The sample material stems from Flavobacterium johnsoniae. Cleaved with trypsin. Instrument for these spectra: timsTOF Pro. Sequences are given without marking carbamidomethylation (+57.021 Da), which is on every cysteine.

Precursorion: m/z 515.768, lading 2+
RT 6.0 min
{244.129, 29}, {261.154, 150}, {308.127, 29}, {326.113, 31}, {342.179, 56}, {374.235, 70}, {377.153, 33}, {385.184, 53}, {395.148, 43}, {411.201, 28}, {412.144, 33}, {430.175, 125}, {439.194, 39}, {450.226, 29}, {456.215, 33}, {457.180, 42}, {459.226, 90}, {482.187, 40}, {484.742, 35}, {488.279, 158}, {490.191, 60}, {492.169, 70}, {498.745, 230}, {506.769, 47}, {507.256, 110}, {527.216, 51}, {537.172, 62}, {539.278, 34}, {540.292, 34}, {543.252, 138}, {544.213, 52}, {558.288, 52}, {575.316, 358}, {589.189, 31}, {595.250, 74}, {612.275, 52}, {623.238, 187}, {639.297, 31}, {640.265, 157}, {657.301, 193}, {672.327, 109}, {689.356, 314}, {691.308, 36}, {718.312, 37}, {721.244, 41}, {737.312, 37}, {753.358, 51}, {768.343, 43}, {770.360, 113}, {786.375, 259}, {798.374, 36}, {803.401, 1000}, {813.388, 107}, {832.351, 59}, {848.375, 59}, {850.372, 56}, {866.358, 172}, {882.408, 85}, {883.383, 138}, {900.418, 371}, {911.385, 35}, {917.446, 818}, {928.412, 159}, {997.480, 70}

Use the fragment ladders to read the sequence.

From precursor m/z 515.768 and charge 2+, the neutral mass comes to 1029.521 Da.

From a start of water plus a proton (19.018), the y ions read from the C-terminal end:
y2 261.154: +242.136 = a gap that fits E + L/I, or K + N (order open)
y3 374.235: +113.081 = L/I
y4 488.279: +114.044 = N
y5 575.316: +87.037 = S
y6 689.356: +114.040 = N
y7 803.401: +114.045 = N
y8 917.446: +114.045 = N
How far from the last y ion to MH+? 113.08 = L/I

b ions in order from the N-terminus, measured from a proton (1.007):
b(n) 342.179: +341.172 = an open gap
b(n) 456.215: +114.036 = N
b(n) 543.252: +87.037 = S
b(n) 657.301: +114.049 = N
Last b ion to MH+ minus water: 355.22 = an open gap

The steps fix LNNNSNL[gap 242.136], where a mass stands for residues that they leave open. Mass does not tell L from I, so L stands for either.

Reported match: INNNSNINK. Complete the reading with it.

242.136 Da is NK, whose residues add up to 242.138.
Whole peptide: calculated 1029.520 Da, measured 1029.521.

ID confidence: firm
Peak assignments: y2-NH3 244.129, y2 261.154, b3 342.179, y3 374.235, b4-NH3 439.194, y8-H2O^2+ 450.226, b4 456.215, y8^2+ 459.226, y4 488.279, parent-H2O^2+ 506.769, parent-NH3^2+ 507.256, b5 543.252, y5-NH3 558.288, y5 575.316, b6-H2O 639.297, b6-NH3 640.265, b6 657.301, y6-NH3 672.327, y6 689.356, b7-NH3 753.358, y7-NH3 786.375, y7 803.401, y8-NH3 900.418, y8 917.446